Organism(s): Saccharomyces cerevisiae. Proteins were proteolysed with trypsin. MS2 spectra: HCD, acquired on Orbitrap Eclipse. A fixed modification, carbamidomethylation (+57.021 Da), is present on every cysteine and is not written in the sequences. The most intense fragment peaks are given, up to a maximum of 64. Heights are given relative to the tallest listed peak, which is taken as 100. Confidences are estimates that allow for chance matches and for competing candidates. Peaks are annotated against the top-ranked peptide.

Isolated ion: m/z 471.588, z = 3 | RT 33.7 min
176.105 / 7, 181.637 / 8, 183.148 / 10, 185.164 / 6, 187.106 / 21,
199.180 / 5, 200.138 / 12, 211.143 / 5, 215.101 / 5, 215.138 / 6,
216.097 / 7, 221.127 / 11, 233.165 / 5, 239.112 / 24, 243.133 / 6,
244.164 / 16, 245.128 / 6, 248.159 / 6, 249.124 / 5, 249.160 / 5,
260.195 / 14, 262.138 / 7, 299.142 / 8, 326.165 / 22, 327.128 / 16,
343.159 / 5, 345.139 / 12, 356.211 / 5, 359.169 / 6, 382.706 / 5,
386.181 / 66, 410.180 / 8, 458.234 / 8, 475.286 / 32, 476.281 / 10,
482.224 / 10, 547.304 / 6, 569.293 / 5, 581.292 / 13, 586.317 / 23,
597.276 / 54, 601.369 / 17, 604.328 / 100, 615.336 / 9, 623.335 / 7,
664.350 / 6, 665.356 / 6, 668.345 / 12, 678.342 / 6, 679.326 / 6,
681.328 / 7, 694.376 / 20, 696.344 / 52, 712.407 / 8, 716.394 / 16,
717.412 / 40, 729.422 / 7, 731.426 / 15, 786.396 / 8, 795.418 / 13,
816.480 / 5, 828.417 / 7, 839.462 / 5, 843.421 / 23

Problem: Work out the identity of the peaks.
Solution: 215.138 is internal IE-CO, 216.097 is internal SQ, 239.112 is b2, 243.133 is internal IE, 245.128 is internal FP, 260.195 is y2, 299.142 is b5 2+, 327.128 is internal ESQ-H2O, 345.139 is internal ESQ, 359.169 is internal FPN, 386.181 is b3, 475.286 is y4, 586.317 is y5-H2O, 597.276 is b5, 604.328 is y5, 668.345 is a6, 696.344 is b6, 717.412 is y6, 816.480 is y7

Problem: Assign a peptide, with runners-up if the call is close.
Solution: THFPNVIESQLK
Reliability: very high, 99%
Looks chimeric with: FTLVGYDK [z=2] - 249.124 is b2, 262.138 is y2, 482.224 is y4, 581.292 is y5, 694.376 is y6, 795.418 is y7